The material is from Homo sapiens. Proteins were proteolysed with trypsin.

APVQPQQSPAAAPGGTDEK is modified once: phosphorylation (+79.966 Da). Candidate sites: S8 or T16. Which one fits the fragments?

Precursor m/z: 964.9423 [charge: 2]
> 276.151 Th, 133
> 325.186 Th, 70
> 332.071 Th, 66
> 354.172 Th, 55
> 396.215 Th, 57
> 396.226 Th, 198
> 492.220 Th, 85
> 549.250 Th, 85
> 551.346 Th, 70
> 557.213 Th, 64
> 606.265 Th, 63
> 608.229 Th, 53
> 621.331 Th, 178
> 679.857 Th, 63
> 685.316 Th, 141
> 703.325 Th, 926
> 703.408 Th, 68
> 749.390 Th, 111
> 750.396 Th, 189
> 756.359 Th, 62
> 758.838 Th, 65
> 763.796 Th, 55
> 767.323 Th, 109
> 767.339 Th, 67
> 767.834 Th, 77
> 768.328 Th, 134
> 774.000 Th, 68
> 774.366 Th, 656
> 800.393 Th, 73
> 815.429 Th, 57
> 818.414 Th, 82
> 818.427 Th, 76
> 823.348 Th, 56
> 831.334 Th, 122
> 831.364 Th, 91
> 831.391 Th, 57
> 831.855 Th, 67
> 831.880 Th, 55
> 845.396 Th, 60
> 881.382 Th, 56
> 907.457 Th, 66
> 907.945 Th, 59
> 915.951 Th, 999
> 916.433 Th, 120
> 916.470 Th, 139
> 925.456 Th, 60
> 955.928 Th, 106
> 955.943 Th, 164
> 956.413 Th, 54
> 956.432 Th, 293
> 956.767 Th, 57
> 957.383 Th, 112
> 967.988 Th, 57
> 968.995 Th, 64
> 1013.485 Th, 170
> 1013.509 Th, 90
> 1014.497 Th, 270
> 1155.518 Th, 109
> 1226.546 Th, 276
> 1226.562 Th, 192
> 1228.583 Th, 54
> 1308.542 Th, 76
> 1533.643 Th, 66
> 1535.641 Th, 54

Placement on S8 fits y7 at 703.325, y8 at 774.366 and b12 at 1226.562; placement on T16 does not. Position of the modification: S8. Written out: APVQPQQS[+79.9663]PAAAPGGTDEK.

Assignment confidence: 0.99
Peak annotations:
* 915.95 = p-H3PO4++
* 703.33 = y7
* 774.37 = y8
* 956.43 = p-NH3++
* 396.23 = b4
* 1226.56 = b12
* 621.33 = b6
* 1013.49 = y11
* 955.94 = p-H2O++
* 685.32 = y7-H2O
* 276.15 = y2
* 916.43 = y10
* 749.39 = b7
* 1155.52 = b11
* 831.36 = y16++
* 549.25 = y5
* 818.41 = b8-H3PO4
* 767.83 = y15++ M+1
* 1308.54 = y13
* 325.19 = internal PVQ
* 767.34 = y15++
* 1533.64 = y15
* 606.27 = y6
* 756.36 = y8-H2O
* 845.40 = y9